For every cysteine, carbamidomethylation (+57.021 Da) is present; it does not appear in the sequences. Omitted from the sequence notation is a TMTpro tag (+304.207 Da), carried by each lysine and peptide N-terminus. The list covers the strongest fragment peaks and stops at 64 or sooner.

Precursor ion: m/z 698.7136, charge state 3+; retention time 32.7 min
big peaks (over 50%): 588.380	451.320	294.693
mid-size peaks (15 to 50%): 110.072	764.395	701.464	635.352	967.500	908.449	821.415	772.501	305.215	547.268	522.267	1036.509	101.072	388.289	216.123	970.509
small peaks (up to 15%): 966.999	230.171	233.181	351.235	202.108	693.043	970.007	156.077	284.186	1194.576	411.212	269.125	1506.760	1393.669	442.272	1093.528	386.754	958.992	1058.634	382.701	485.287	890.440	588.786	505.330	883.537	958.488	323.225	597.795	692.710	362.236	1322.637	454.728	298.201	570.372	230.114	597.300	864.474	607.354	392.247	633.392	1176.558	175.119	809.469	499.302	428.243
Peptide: GCLEGSQGTQALHK - very high, 99%
Modifications: only the fixed ones; Molecular formula: C76[13C]14H150N22[15N]4O28S; Monoisotopic mass: 2093.1185 Da; Intensity explained: 68%; Cleavages seen: 13 of 13; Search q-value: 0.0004; Protein: Nuclear receptor 2C2-associated protein (NR2C2AP, Q86WQ0); Location: 75-88; Protein's organism: Homo sapiens; Measured neutral mass: 2093.119 Da
Labelled peaks:
101.072 → immonium Q
110.072 → immonium H
230.114 → int TQ
294.693 → y2++
305.215 → cleaved tag
351.235 → y3++
362.236 → b1
386.754 → y4++
442.272 → y5-NH3++
451.320 → y1
522.267 → b2
570.372 → y2-H2O
588.380 → y2
607.354 → a3
635.352 → b3
692.710 → precursor-H2O+++
693.043 → precursor-NH3+++
701.464 → y3
764.395 → b4
772.501 → y4
821.415 → b5
883.537 → y5-NH3
890.440 → b6-H2O
908.449 → b6
1036.509 → b7
1058.634 → y7
1093.528 → b8
1176.558 → b9-H2O
1194.576 → b9
1322.637 → b10
1393.669 → b11
1506.760 → b12

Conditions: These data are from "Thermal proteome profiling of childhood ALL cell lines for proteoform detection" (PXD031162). Sample organism: Homo sapiens. Cells heated 3 min at 8 temperatures (41–63 °C), freeze-thaw lysis, soluble fraction digested with Lys-C/trypsin, TMTpro 16-plex labeled (two cell lines per set), HiRIEF fractionation (pI 3-10), nanoLC C18 on Q Exactive HF, DDA top5 HCD. The sample: material: cells; health: childhood B cell precursor acute lymphoblastic leukemia; extract: soluble protein after heat treatment; fraction: 55. Digestion of the proteins employed trypsin. Spectra from Q Exactive HF, fragmentation method HCD.